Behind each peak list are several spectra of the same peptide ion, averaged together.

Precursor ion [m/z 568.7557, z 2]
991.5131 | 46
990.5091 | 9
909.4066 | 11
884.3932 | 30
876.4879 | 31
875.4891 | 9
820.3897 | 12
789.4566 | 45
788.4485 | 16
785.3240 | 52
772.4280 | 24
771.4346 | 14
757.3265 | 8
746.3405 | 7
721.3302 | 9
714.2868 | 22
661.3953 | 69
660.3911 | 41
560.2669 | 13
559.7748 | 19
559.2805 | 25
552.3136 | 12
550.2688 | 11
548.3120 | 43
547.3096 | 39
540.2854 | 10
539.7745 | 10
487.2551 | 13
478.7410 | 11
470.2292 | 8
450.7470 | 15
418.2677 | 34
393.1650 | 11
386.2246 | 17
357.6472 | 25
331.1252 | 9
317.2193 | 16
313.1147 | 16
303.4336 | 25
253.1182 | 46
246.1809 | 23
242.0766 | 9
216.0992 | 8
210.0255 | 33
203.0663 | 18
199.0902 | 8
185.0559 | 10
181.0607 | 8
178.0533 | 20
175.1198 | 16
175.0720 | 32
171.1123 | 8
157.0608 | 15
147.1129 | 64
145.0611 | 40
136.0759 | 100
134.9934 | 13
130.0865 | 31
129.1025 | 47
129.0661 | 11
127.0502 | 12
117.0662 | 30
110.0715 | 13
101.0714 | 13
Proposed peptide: THVDGGM(ox)AVYA
Confidence: very likely, 90%
Molecular formula: C48H73N13O17S
Share of listed intensity explained: 22%
Cleavages seen: 3 of 10
Order taken from the database: T1-M7, Y10-A11
What each peak is:
m/z 253.1182: y2
m/z 714.2868: b7
m/z 357.6472: b7²⁺
m/z 785.3240: b8
m/z 393.1650: b8²⁺
m/z 884.3932: b9
m/z 721.3302: b8-CH4SO
m/z 820.3897: b9-CH4SO
m/z 757.3265: a8
m/z 110.0715: imm(H)
m/z 136.0759: imm(Y)

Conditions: The specimen is from Escherichia coli. Peptide fragmentation: HCD.